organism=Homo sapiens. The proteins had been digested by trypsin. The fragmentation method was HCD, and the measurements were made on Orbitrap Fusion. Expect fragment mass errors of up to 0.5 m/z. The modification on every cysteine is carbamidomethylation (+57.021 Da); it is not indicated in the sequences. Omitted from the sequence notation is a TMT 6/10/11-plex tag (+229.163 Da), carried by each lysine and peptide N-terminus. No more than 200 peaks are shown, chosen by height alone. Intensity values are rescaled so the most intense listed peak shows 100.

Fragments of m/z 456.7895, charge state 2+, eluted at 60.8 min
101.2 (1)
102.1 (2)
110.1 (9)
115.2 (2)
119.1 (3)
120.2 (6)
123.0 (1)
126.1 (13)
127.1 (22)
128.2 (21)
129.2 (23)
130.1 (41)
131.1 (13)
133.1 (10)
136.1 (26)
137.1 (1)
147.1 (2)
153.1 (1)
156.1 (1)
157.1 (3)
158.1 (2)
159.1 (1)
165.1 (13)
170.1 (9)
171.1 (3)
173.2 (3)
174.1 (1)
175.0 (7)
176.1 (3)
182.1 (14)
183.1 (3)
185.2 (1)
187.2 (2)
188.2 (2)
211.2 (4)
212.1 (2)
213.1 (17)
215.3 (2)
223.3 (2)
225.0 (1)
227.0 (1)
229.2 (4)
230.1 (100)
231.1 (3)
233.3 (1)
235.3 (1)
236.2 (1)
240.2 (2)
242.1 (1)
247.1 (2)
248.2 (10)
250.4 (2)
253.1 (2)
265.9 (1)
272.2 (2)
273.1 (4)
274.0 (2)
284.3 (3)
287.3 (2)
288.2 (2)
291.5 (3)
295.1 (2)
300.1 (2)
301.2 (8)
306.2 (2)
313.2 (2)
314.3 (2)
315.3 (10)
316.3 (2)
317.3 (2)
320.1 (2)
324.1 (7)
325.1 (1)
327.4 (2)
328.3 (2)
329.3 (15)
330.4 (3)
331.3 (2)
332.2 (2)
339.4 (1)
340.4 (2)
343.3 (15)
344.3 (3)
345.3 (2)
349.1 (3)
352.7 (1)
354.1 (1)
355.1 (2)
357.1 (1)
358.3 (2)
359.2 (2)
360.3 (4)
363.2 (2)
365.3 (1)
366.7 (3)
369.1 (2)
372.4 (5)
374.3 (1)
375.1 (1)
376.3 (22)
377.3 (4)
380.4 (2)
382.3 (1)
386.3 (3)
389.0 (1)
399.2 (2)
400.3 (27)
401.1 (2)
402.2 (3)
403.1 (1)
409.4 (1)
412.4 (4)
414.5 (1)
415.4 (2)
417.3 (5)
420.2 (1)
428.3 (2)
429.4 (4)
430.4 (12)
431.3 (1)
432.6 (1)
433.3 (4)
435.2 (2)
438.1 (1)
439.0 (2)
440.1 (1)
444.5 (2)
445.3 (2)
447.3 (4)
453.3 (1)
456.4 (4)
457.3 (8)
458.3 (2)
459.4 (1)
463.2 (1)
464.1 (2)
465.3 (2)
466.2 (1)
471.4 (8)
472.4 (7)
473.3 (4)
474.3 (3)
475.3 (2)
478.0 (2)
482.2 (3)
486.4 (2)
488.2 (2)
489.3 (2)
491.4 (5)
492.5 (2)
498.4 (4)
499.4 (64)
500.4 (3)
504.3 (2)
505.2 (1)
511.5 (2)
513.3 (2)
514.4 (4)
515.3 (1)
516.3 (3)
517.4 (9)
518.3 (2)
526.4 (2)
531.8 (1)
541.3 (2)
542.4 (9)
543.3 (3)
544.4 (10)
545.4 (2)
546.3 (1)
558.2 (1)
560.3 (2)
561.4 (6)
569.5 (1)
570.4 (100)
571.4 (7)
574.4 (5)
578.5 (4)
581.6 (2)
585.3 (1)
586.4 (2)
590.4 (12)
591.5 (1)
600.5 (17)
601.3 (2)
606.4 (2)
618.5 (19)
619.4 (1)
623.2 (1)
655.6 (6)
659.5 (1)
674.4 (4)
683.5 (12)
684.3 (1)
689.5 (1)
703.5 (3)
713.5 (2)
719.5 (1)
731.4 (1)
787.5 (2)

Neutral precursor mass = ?
Computed: 911.564 Da. Method: (m/z − 1.00728) × 2.

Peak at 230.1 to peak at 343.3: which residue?
That is a gap of 113.2, so it matches leucine or isoleucine (L/I) (residue mass 113.1).

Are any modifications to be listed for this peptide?
No, nothing to report.

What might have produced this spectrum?
1. VAVAIPN - 95%

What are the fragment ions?
133.1 y1
230.1 y2
343.3 y3
513.3 y5
329.3 b1
400.3 b2
499.4 b3
570.4 b4
683.5 b5
213.1 y2-NH3
301.2 a1
372.4 a2
471.4 a3
542.4 a4
401.1 b2 isotope
500.4 b3 isotope
571.4 b4 isotope
684.3 b5 isotope

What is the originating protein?
Peroxisomal multifunctional enzyme type 2 (HSD17B4, P51659), residues 480 to 486.

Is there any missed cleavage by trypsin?
Zero missed sites.

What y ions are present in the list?
y1, y2, y3 and y5.